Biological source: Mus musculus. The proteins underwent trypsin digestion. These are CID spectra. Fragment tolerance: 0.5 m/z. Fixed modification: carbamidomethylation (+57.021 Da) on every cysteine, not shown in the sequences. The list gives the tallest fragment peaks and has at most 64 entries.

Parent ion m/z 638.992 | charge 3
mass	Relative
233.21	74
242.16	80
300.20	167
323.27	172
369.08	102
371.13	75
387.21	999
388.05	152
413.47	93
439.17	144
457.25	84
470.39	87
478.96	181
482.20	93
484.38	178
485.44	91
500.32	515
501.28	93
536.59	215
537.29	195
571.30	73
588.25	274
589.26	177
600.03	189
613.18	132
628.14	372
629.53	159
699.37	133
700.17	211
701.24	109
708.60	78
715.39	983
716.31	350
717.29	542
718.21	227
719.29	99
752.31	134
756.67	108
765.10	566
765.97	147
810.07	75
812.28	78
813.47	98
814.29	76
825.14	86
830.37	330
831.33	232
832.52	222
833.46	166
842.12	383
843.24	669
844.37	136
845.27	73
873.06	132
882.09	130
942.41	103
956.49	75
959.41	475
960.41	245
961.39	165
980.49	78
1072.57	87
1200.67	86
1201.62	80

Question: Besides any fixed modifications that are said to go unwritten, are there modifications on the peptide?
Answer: Yes. What should be reported: oxidation on M15 and a heavy SILAC label on K16.

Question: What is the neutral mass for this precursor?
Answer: The m/z less the proton mass (1.00728), all multiplied by 3, is 1913.954 Da.

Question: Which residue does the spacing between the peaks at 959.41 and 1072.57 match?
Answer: A gap of 113.16 fits leucine or isoleucine (L/I), residue mass 113.08.

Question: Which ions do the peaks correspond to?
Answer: 300.20 y2 +M[Oxidation]K[Label:13C(6)] | 387.21 y3 +S | 500.32 y4 +L | 628.14 y5 +Q | 715.39 y6 +S | 843.24 y7 +Q | 956.49 y8 +L | 478.96 y8 2+ | 600.03 y10 2+ +IE | 842.12 y14 2+ | 233.21 b2 +TM | 588.25 b5 +QNL | 717.29 b6 +E | 830.37 b7 +I | 959.41 b8 +E | 1072.57 b9 +L | 1200.67 b10 +Q | 708.60 b12 2+ +SQ | 765.10 b13 2+ +L | 882.09 b15 2+ +SM[Oxidation] | 482.20 y4-H2O | 457.25 b4-H2O | 571.30 b5-NH3 | 812.28 b7-H2O | 942.41 b8-NH3 | 873.06 b15-H2O 2+ | 699.37 b12-H2O 2+ or b6-H2O | 388.05 y3 M+1 | 501.28 y4 M+1 | 716.31 y6 M+1 | 718.21 b6 M+1 | 844.37 y7 M+1 | 960.41 b8 M+1 | 1201.62 b10 M+1

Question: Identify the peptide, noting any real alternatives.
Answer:
  TMQNLEIELQSQLSM[Oxidation]K[Label:13C(6)] (very strong, 99%)

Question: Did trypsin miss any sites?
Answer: It has none.